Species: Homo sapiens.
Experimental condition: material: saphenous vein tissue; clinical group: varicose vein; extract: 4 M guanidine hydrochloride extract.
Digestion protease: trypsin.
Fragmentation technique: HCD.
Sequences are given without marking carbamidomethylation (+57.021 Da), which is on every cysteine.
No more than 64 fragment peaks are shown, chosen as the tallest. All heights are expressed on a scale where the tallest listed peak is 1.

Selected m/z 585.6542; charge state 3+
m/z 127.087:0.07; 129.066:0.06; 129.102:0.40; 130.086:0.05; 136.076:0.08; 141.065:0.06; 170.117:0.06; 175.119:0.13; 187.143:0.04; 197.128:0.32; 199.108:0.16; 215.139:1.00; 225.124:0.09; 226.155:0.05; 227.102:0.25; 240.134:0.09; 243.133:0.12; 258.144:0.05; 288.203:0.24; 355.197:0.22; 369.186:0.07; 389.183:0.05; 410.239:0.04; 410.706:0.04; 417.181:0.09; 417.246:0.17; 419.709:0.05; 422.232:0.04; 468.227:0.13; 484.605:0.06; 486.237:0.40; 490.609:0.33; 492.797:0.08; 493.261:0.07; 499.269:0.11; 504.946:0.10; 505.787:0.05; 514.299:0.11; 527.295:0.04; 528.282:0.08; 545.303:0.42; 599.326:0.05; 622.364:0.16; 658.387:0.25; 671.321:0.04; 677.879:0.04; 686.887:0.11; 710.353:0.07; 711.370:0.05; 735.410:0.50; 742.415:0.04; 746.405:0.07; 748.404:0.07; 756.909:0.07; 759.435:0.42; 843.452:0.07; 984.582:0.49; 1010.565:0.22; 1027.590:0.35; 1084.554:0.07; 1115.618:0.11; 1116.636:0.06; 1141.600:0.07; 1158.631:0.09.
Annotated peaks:
175.119,y1
258.144,a2
288.203,y2
355.197,a3
389.183,int EKM
417.246,y3
486.237,int PEKM
490.609,y12(3+)
492.797,y8(2+)
527.295,y4-18
528.282,y4-17
545.303,y4
622.364,y10(2+)
658.387,y5
677.879,y11-18(2+)
686.887,y11(2+)
735.410,y12(2+)
742.415,y6-17
759.435,y6
984.582,y8
1115.618,y9
Potential peptides:
  [+43.0058]-ELPEKMPKTLQELR: secure
Mass error: +0.6 ppm
Matched intensity: 46%
Cleavages seen: 11 of 13
Protein: Decorin (DCN, P07585)
Residues: 143-156
Species: Homo sapiens
Precursor neutral mass: 1753.941 Da